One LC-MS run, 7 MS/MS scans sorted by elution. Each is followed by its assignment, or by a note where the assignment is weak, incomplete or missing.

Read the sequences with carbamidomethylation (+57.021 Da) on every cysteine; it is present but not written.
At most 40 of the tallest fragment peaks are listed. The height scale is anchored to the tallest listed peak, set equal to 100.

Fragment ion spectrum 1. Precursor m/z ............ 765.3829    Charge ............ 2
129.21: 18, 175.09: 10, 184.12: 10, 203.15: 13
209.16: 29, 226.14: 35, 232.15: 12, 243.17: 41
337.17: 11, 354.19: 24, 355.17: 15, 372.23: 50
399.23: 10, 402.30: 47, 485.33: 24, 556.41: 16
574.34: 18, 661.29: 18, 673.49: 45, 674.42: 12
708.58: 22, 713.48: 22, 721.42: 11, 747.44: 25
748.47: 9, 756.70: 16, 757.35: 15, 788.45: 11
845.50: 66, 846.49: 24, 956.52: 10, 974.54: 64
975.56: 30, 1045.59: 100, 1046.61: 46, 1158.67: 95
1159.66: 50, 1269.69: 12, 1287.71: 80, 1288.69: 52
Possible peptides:
1) NKELAEGDVGDAVGR - 99%
Modified residues: none
Peaks accounted for: 175.09: y(1); 226.14: b(2)-NH3; 232.15: y(2); 243.17: b(2); 337.17: y(7)^2; 354.19: b(3)-H2O; 372.23: b(3); 402.30: y(4); 485.33: b(4); 556.41: b(5); 574.34: y(6); 673.49: y(7); 674.42: y(7) iso1; 708.58: y(14)^2; 756.70: precursor-H2O^2; 788.45: y(8); 845.50: y(9); 846.49: y(9) iso1; 956.52: b(9); 974.54: y(10); 975.56: y(10) iso1; 1045.59: y(11); 1046.61: y(11) iso1; 1158.67: y(12); 1159.66: y(12) iso1; 1269.69: y(13)-H2O; 1287.71: y(13); 1288.69: y(13) iso1

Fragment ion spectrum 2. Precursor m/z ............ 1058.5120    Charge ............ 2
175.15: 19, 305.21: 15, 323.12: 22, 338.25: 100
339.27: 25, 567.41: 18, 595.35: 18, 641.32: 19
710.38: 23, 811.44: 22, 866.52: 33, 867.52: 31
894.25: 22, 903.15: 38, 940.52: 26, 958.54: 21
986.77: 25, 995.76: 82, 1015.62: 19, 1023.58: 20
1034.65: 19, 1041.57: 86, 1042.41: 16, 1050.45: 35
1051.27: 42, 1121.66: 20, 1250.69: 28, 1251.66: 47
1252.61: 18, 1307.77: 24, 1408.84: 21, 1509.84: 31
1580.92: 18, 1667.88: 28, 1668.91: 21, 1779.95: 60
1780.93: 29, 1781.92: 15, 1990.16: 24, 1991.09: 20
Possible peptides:
1) YNNYVREPVDKEGVDYR - 60%
Peaks accounted for: 175.15: y(1); 338.25: y(2); 866.52: y(7); 1050.45: precursor-NH3^2; 1250.69: b(10)

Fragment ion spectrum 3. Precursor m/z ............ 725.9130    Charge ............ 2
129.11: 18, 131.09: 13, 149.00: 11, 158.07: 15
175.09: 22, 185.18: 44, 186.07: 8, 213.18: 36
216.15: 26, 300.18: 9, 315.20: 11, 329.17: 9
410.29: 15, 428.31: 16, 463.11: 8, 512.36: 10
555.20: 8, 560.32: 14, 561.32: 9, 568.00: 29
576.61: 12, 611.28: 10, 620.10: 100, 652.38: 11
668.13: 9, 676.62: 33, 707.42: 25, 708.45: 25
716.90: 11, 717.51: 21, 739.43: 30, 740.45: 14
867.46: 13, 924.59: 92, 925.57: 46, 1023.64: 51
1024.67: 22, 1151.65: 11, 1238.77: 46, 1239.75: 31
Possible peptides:
1) VLSQVGKSYKWR - 99%
Modified residues: none
Peaks accounted for: 158.07: y(1)-NH3; 175.09: y(1); 185.18: a(2); 213.18: b(2); 300.18: b(3); 410.29: b(4)-H2O; 428.31: b(4); 463.11: y(7)^2; 512.36: y(8)^2; 576.61: y(9)^2; 620.10: y(10)^2; 652.38: y(4); 676.62: y(11)^2; 716.90: precursor-H2O^2; 739.43: y(5); 740.45: y(5) iso1; 867.46: y(6); 924.59: y(7); 925.57: y(7) iso1; 1023.64: y(8); 1024.67: y(8) iso1; 1151.65: y(9); 1238.77: y(10); 1239.75: y(10) iso1

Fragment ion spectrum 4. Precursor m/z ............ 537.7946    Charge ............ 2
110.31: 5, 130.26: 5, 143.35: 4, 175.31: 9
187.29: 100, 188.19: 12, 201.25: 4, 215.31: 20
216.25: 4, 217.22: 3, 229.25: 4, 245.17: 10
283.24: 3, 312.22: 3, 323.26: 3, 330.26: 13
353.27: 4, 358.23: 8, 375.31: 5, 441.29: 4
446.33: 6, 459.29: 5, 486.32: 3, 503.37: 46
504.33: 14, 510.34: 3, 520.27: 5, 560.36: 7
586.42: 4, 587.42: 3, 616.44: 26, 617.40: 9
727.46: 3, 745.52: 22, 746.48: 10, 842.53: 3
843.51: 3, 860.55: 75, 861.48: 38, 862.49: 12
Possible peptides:
1) TLDELGASLR - 99%
Modified residues: none
Peaks accounted for: 175.31: y(1); 187.29: a(2); 215.31: b(2); 312.22: b(3)-H2O; 330.26: b(3); 358.23: y(3)-NH3; 375.31: y(3); 441.29: b(4)-H2O; 446.33: y(4); 459.29: b(4); 486.32: y(5)-NH3; 503.37: y(5); 504.33: y(5) iso1; 616.44: y(6); 617.40: y(6) iso1; 727.46: y(7)-H2O; 745.52: y(7); 746.48: y(7) iso1; 842.53: y(8)-H2O; 843.51: y(8)-NH3; 860.55: y(8); 861.48: y(8) iso1

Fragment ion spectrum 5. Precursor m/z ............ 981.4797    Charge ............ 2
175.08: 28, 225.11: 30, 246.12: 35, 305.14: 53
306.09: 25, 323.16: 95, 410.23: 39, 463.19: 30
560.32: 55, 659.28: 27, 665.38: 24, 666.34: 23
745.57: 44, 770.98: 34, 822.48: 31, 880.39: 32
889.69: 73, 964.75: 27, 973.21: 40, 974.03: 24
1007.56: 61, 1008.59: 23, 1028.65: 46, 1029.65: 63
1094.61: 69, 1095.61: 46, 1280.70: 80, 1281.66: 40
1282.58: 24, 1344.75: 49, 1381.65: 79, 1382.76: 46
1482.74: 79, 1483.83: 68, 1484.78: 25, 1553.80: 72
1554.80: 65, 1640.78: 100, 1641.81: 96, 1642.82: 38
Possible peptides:
1) MAESSLGEEPSVPSVSLSR - 60%
Peaks accounted for: 175.08: y(1) or a(2); 659.28: b(7)-NH3; 745.57: y(7); 880.39: y(17)^2; 1028.65: y(10); 1482.74: b(15)-H2O; 1483.83: b(15)-H2O iso1

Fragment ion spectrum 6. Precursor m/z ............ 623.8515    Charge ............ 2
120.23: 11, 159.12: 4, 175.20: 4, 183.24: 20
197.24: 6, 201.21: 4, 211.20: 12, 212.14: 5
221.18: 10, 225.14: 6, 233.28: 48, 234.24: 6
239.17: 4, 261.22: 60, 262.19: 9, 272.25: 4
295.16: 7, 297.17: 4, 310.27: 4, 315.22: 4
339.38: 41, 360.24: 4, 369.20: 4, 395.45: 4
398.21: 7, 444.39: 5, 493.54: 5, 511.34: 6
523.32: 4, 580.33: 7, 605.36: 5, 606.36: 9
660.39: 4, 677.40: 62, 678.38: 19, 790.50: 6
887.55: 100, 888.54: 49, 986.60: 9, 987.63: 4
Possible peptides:
1) LFVPLPGAYGGR - 99%
Modified residues: none
Peaks accounted for: 120.23: immonium F; 175.20: y(1); 233.28: a(2); 261.22: b(2); 272.25: y(3)-NH3; 339.38: y(7)^2; 360.24: b(3); 444.39: y(9)^2; 523.32: y(5); 580.33: y(6); 660.39: y(7)-NH3; 677.40: y(7); 678.38: y(7) iso1; 790.50: y(8); 887.55: y(9); 888.54: y(9) iso1; 986.60: y(10)

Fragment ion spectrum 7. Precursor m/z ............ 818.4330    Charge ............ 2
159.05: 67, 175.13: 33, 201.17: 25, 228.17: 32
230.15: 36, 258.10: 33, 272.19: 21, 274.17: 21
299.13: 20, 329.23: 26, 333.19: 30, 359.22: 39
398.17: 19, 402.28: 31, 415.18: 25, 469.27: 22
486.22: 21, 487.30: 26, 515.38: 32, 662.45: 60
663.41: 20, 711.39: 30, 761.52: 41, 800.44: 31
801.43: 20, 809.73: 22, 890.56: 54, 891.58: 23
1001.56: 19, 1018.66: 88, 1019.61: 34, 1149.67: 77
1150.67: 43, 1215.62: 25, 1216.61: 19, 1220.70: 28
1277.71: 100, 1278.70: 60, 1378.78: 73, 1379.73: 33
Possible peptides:
1) SAVTGAMQEVFLQVR - 99%
Modified residues: none
Peaks accounted for: 159.05: b(2); 175.13: y(1); 230.15: a(3); 258.10: b(3); 274.17: y(2); 359.22: b(4); 398.17: b(5)-H2O; 402.28: y(3); 469.27: b(6)-H2O; 487.30: b(6); 515.38: y(4); 662.45: y(5); 663.41: y(5) iso1; 761.52: y(6); 809.73: precursor-H2O^2; 890.56: y(7); 891.58: y(7) iso1; 1001.56: y(8)-NH3; 1018.66: y(8); 1019.61: y(8) iso1; 1149.67: y(9); 1150.67: y(9) iso1; 1220.70: y(10); 1277.71: y(11); 1278.70: y(11) iso1; 1378.78: y(12); 1379.73: y(12) iso1

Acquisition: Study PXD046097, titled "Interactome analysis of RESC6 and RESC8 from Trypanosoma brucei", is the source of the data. The biological material was derived from Trypanosoma brucei. The study asks how the organizer protein RESC14 shapes protein interactions within the RNA editing substrate binding complex in Trypanosoma brucei mitochondria. RESC6 and RESC8 were TurboID-tagged in a RESC14 RNAi background, biotinylated mitochondrial proteins were pulled down with streptavidin, and the parental 29-13 cells served as the negative control. Biotin labelling (100 µM, 20 min), mitochondrial isolation, streptavidin bead pulldown, SDS-aided on-bead precipitation and trypsin digestion; nano-LC on a 65 cm CSH C18 column, Orbitrap Fusion Lumos, DDA with HCD and ion trap MS2. Recorded for this sample: strain: procyclic form 29-13; material: mitochondrial extract; extract: streptavidin pulldown of biotinylated proteins; genotype: RESC6-TurboID, RESC14 RNAi. The digestion used trypsin. MS/MS on Orbitrap Fusion Lumos, fragmentation by HCD. Expect fragment mass errors of up to 0.5 m/z.